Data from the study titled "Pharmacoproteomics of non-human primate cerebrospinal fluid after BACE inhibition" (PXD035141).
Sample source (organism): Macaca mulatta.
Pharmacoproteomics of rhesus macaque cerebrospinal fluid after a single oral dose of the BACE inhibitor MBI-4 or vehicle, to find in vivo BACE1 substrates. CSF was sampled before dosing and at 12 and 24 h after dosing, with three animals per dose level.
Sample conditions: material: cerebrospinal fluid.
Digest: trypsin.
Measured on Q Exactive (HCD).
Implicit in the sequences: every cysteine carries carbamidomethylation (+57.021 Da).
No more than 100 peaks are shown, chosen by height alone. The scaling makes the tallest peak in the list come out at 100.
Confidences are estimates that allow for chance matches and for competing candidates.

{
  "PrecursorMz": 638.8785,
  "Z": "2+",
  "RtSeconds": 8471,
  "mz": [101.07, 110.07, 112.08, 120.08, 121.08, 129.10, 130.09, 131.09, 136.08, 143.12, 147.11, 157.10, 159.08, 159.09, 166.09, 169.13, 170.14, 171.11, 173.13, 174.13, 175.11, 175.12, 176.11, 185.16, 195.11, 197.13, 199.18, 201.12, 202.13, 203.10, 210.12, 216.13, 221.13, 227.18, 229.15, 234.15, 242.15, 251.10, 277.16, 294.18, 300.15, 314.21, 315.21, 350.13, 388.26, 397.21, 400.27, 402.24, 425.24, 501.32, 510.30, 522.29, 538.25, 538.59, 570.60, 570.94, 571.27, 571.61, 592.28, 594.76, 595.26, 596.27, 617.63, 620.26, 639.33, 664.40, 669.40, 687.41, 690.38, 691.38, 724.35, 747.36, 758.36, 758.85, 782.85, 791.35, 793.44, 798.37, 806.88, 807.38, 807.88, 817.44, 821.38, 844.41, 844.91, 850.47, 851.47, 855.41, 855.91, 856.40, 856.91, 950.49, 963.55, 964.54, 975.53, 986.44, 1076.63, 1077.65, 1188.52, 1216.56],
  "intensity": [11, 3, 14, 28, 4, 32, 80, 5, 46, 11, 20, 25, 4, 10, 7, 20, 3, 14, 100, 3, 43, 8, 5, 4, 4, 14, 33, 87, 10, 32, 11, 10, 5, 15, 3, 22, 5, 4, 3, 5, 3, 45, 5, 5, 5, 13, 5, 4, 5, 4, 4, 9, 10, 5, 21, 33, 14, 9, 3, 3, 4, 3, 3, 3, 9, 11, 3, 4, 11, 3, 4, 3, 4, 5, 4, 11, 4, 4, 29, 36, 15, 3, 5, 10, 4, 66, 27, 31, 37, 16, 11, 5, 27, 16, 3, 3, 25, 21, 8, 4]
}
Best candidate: TVLIGEYLQIK
Confidence: secure, 99%
Molecular formula: C60H101N13O17
Matched intensity: 44%
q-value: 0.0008
Precursor neutral mass: 1275.742 Da
Order not fixed by the main ion series: T1-V2, Y7-L8, Q9-I10
Fragment matches: 101.07 [Q immonium], 129.10 [y1-H2O], 130.09 [y1-NH3], 131.09 [y1-NH3 M+1], 136.08 [Y immonium], 147.11 [y1], 173.13 [a2], 174.13 [a2 M+1], 201.12 [b2], 202.13 [b2 M+1], 300.15 [int. IGE], 314.21 [b3], 315.21 [b3 M+1], 350.13 [int. GEY], 388.26 [y3], 664.40 [y5], 793.44 [y6], 850.47 [y7], 851.47 [y7 M+1], 963.55 [y8], 1076.63 [y9], 1077.65 [y9 M+1]